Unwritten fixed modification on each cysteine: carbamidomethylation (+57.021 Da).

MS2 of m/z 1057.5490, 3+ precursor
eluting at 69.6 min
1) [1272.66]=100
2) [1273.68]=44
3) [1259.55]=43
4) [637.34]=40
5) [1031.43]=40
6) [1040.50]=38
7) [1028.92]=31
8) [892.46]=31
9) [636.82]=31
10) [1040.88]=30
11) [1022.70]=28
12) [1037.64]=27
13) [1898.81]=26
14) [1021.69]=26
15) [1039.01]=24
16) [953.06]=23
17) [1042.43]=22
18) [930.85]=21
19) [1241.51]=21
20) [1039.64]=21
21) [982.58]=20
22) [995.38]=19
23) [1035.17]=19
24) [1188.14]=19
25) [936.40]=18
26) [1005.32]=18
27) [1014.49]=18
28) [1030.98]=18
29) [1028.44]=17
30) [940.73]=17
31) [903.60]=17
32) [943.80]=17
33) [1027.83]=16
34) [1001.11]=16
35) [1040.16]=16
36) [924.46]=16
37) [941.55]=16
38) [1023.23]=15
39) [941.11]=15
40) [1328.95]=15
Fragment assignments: {"y(13) 2+": 636.82, "y(9)": 892.46, "b(21)-H2O 2+": 941.11, "y(10)": 1005.32, "a(11)": 1014.49, "y(22) 2+": 1021.69, "b(11)": 1042.43, "y(27) 2+": 1259.55, "y(13)": 1272.66, "y(13) 13C": 1273.68, "b(21)": 1898.81}
First choice: GLNVVGNPGFSSNANGVGGSIPGILSTSAGLSNR - 60%

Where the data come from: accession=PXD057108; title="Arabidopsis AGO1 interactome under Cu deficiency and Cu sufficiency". Origin (species): Arabidopsis thaliana. Experimental condition: strain: Col-0; material: seedlings; time: 12 days growth; extract: Strep-Tactin affinity purification of TST-AGO1 complexes. Proteolysis: trypsin. Mass spectrometer: Orbitrap Fusion. Fragmentation method: CID. Fragment tolerance: 0.5 m/z.